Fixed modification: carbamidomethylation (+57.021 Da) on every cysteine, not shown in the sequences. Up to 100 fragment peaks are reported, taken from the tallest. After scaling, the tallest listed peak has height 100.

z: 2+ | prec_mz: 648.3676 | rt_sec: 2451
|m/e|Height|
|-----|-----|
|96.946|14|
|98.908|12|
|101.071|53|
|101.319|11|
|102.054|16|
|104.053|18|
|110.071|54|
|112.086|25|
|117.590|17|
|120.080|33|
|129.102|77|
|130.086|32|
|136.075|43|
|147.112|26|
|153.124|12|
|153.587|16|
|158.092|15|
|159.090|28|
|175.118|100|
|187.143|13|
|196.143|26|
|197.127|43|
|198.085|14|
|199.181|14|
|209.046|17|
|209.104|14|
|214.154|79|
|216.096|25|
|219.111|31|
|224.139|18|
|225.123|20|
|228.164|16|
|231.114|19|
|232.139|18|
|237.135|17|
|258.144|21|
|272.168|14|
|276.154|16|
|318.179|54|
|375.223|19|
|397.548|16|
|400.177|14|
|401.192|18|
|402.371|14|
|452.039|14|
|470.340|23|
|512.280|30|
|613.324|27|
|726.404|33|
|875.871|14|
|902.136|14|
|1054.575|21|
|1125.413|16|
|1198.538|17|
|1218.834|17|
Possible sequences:
1) QLSQILTHVEK - 99%
PTMs: none; Molecular formula: C57H98N16O18; Precursor error: -3.0 ppm; Intensity explained: 39%; Backbone bonds with an ion: 7 of 10; Stretches of unproven order: Q1-L2, S3-I5
Peak assignments: a1 at 101.071 | immonium E at 102.054 | immonium H at 110.071 | y1-H2O at 129.102 | y1-NH3 at 130.086 | y1 at 147.112 | a2 at 214.154 | b2-H2O at 224.139 | b2-NH3 at 225.123 | y2-H2O at 258.144 | y2 at 276.154 | y3 at 375.223 | y4 at 512.280 | y5 at 613.324 | y6 at 726.404 | y9 at 1054.575

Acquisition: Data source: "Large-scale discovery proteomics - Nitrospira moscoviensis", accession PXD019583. Sample origin: Nitrospira moscoviensis. The proteins had been digested by trypsin. What were the spectra measured on? Q Exactive.